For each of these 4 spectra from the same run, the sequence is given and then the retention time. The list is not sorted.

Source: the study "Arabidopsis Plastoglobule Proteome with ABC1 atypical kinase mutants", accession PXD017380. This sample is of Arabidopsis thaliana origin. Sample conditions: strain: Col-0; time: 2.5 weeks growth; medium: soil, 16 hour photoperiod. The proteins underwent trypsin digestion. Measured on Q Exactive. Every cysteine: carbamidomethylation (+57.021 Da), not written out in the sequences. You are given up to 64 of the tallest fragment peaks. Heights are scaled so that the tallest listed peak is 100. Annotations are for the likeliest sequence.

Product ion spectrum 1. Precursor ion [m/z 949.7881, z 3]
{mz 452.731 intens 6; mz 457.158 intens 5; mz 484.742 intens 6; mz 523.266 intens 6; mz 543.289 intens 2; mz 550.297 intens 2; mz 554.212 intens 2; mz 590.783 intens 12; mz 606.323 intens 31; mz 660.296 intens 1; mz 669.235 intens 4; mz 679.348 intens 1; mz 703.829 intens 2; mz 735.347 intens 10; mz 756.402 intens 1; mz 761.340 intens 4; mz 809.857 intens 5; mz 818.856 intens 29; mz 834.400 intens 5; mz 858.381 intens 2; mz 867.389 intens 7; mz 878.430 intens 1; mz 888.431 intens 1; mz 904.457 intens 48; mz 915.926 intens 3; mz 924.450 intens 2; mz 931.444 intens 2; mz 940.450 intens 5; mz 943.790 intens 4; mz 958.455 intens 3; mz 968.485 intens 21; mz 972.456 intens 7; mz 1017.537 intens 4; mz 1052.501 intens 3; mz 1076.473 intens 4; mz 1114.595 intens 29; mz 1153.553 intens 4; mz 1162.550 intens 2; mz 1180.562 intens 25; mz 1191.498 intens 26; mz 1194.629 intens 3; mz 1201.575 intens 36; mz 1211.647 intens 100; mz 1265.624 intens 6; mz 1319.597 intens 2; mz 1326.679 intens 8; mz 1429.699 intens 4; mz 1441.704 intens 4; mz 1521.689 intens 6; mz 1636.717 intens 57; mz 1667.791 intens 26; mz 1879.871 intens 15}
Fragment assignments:
550.297,y4+
679.348,y5+ +E
904.457,y7+ +PQ
452.731,y7++
1017.537,y8+ +I
1114.595,y9+ +P
1211.647,y10+ +P
606.323,y10++
1326.679,y11+ +D
1441.704,y12+ +D
1667.791,y14+ +PE
834.400,y14++
1879.871,y16+ +PD
940.450,y16++
1201.575,y21++
1265.624,y22++ +K
756.402,b7+
968.485,b9+ +PD
484.742,b9++
1180.562,b11+ +PD
590.783,b11++
703.829,b13++ +PE
1521.689,b14+ +D
761.340,b14++
1636.717,b15+ +D
818.856,b15++
867.389,b16++ +P
915.926,b17++ +P
972.456,b18++ +I
1194.629,y10-NH3+
931.444,y16-H2O++
1162.550,b11-H2O+
809.857,b15-H2O++
858.381,b16-H2O++
943.790,precursor-H2O+++
457.158,int DPED
523.266,int PGRPD
554.212,int PDPED
669.235,int PDPEDD
Best hit: TSEKPGRPDPDPEDDPPIPQEVFER (very high)
Recorded at 32.4 min

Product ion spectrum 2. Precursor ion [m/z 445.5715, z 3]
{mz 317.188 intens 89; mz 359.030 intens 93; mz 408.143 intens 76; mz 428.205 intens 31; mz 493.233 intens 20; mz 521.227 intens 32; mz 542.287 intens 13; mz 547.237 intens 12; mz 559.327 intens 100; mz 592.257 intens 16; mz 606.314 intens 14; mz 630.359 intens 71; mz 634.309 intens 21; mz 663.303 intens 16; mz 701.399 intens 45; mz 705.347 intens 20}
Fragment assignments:
559.327,y5+
630.359,y6+ +A
701.399,y7+ +A
408.143,b3+ +YED
521.227,b4+ +L
634.309,b5+ +L
705.347,b6+ +A
542.287,y5-NH3+
493.233,a4+
606.314,a5+
Best hit: YEDLLAAIEAAR (very high)
Recorded at 42.7 min

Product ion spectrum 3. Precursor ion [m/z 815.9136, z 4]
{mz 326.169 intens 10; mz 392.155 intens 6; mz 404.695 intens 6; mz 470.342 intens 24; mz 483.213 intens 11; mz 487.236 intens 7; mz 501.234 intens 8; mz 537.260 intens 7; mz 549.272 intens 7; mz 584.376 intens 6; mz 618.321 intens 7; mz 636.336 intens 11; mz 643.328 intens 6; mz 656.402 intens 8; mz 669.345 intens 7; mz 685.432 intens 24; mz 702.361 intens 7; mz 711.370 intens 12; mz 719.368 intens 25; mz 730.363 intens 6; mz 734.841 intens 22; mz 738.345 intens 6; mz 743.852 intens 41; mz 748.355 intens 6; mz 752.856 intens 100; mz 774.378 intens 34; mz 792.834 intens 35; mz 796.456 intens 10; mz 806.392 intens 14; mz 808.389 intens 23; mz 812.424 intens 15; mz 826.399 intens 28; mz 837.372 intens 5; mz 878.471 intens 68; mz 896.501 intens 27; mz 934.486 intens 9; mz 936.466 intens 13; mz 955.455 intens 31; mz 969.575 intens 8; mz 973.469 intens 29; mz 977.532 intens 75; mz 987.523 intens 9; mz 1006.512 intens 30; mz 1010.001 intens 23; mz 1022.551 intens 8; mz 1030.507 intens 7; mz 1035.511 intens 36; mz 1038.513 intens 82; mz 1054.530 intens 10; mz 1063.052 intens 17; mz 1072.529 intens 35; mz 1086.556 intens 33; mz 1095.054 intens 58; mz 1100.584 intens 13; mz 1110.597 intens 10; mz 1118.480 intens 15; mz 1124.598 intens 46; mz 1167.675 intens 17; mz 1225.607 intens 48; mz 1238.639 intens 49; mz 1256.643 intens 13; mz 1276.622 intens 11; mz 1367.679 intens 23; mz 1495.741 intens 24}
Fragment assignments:
470.342,y4+
584.376,y5+ +N
685.432,y6+ +T
977.532,y8+ +YE
1124.598,y9+ +F
1367.679,y11+ +DQ
1495.741,y12+ +Q
812.424,y13++ +K
936.466,y15++ +M(+15.99)T
1010.001,y16++ +F
1038.513,y17++ +G
1095.054,y18++ +L
730.363,y18+++
719.368,y24++++
501.234,b4+
711.370,b6+ +PI
826.399,b7+ +D
973.469,b8+ +F
487.236,b8++
1072.529,b9+ +V
796.456,y7-H2O+
618.321,y10-NH3++
1006.512,y17-CH4SO++
1063.052,y18-CH4SO++
1086.556,y18-NH3++
483.213,b4-H2O+
808.389,b7-H2O+
404.695,b7-H2O++
955.455,b8-H2O+
1054.530,b9-H2O+
1225.607,b11-NH3+
326.169,int PID
Best hit: EEKNPIDFVLGFM(+15.99)TKQDQFYETNPLLK (very high)
Recorded at 44.1 min

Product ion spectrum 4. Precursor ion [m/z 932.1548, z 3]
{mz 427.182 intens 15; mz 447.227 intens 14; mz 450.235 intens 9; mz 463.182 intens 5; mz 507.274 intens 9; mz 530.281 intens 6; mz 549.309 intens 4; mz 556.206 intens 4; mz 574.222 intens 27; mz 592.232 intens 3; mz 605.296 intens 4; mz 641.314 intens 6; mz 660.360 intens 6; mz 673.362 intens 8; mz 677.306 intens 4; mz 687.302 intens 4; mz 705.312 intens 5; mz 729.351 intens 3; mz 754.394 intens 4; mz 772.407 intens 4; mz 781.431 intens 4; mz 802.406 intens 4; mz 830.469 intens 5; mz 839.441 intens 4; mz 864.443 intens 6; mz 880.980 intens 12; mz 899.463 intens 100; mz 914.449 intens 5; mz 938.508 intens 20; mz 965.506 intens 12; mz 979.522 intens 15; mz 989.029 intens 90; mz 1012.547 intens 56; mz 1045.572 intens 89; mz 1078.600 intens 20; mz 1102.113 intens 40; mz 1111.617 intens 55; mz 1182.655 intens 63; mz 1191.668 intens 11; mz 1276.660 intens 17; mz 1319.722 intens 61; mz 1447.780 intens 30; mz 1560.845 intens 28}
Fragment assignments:
673.362,y7+
802.406,y8+ +E
899.463,y9+ +P
450.235,y9++
1012.547,y10+ +L
1111.617,y11+ +V
1182.655,y12+ +A
1319.722,y13+ +H
660.360,y13++
1447.780,y14+ +Q
1560.845,y15+ +L
830.469,y16++ +V
938.508,y18++ +DT
989.029,y19++ +T
1045.572,y20++ +L
1102.113,y21++ +L
1276.660,y24++ +SDM(+15.99)
592.232,b5+
705.312,b6+ +L
427.182,b4-H2O+
574.222,b5-H2O+
641.314,b6-CH4SO+
687.302,b6-H2O+
Best hit: ELSDM(+15.99)LLTDTVLQHAVLPEAALGADR (very high)
Recorded at 43.7 min